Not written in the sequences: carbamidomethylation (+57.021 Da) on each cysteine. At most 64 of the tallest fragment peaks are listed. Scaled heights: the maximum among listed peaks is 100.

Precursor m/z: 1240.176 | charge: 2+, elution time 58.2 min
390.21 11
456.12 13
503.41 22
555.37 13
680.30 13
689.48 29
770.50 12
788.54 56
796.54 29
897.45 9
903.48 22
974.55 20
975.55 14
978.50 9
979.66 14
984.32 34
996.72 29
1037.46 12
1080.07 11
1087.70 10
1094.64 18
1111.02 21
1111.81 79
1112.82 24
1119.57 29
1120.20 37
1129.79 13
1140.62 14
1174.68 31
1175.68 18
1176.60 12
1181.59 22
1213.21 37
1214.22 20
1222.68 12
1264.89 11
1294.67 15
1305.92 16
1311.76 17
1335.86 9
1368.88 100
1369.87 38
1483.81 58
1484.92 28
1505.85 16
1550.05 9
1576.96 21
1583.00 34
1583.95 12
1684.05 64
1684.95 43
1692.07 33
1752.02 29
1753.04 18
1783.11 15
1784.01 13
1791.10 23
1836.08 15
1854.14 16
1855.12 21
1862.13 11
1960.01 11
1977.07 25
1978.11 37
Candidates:
#1 LKPSSLAVTVDGHSIADVADLSVGK, probability 99%
Monoisotopic mass: 2478.3330 Da
Explained intensity: 76%
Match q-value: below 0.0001
Organism: Cutibacterium granulosum
Neutral mass: 2478.337 Da
Residues whose order the peaks leave open: L1-S5, S22-K25
Identified fragments: 390.21 y4 | 503.41 y5 | 689.48 y7 | 788.54 y8 | 903.48 y9 | 974.55 y10 | 1087.70 y11 | 1174.68 y12 | 1311.76 y13 | 1368.88 y14 | 1483.81 y15 | 1583.00 y16 | 1684.05 y17 | 1783.11 y18 | 1854.14 y19 | 984.32 y20²⁺ | 796.54 b8 | 996.72 b10 | 1111.81 b11 | 1305.92 b13 | 1505.85 b15 | 1576.96 b16 | 1692.07 b17 | 1791.10 b18 | 1862.13 b19 | 1977.07 b20 | 770.50 y8-H2O | 1294.67 y13-NH3 | 1836.08 y19-H2O | 979.66 b10-NH3 | 1094.64 b11-NH3 | 1960.01 b20-NH3 | 975.55 y10 iso1 | 1112.82 b11 iso1 | 1175.68 y12 iso1 | 1369.87 y14 iso1 | 1484.92 y15 iso1 | 1583.95 y16 iso1 | 1684.95 y17 iso1 | 1784.01 y18 iso1 | 1855.12 y19 iso1 | 1978.11 b20 iso1

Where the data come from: The sample was sourced from Cutibacterium granulosum DSM 20700. The enzyme used for digestion was trypsin. The spectra come from Orbitrap Fusion Lumos, and fragmentation was by CID. MS2 resolution: low (0.5 m/z tolerance).